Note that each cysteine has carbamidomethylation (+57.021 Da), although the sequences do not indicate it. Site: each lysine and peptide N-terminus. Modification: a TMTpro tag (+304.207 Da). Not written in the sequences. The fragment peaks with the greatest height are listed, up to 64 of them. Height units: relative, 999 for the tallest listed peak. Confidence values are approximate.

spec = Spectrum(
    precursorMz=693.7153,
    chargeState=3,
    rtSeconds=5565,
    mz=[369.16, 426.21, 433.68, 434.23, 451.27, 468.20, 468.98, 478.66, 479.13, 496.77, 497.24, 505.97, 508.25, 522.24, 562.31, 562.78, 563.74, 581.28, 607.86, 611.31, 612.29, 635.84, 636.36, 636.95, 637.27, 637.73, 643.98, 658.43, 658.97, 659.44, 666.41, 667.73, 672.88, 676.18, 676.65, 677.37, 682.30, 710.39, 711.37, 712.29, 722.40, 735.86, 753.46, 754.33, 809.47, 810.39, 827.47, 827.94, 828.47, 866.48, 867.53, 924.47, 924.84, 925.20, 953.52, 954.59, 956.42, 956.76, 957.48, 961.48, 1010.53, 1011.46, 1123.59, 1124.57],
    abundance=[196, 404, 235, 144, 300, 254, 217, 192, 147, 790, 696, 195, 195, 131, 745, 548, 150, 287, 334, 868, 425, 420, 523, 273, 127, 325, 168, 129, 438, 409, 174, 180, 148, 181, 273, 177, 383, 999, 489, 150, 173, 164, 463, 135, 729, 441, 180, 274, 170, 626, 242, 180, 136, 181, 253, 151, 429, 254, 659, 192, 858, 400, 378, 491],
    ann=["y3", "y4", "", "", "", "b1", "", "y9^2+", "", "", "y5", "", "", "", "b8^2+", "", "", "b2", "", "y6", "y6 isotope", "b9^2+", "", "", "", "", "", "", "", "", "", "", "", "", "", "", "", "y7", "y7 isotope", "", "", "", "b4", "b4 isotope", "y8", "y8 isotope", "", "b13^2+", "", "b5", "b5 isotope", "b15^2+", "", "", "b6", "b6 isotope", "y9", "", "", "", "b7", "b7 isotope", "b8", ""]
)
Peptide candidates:
- YLDGLSGLFVVNAGHGR (almost certain)
PTMs: only the fixed ones | Molecular formula: C88[13C]7H148N24[15N]2O26 | Calculated monoisotopic mass: 2078.1234 Da | Error: +0.3 ppm | Backbone bonds with an ion: 14 of 16 | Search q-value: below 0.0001 | Species: Streptomyces formicae | Residues whose order the peaks leave open: D3-G4, G16-R17

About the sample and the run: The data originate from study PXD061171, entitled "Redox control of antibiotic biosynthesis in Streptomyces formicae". Material from Streptomyces formicae was analysed. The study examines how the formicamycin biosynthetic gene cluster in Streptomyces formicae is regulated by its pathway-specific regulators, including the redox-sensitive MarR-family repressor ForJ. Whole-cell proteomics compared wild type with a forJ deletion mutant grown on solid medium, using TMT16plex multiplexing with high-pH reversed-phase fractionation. Experimental condition: material: whole-cell biomass; medium: SFM agar; time: 5 days growth. Proteins were proteolysed with trypsin. For these measurements the instrument was Orbitrap Eclipse and fragmentation was done by CID. Fragment m/z values are accurate only to about 0.5.